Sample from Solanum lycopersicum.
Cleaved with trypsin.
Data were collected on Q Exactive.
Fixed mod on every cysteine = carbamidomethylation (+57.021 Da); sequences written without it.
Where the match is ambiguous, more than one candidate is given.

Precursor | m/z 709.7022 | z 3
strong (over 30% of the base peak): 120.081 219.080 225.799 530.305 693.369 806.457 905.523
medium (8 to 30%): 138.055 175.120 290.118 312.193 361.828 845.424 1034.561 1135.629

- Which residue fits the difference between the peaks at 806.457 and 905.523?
  The separation is 99.066, consistent with valine (V) at residue mass 99.068.

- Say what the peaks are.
  Imm-F	120.081
y_1	175.120
b_2	219.080
b_3	290.118
int PLT	312.193
y_4	530.305
y_5	693.369
y_6	806.457
b_8	845.424
y_7	905.523
y_8	1034.561

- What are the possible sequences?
  AM[Oxidation]APLTPFFTEVLYQNLR - firm

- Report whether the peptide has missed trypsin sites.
  None.

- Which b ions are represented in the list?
  b2, b3 and b8.

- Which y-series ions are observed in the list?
  y1, y4, y5, y6, y7 and y8.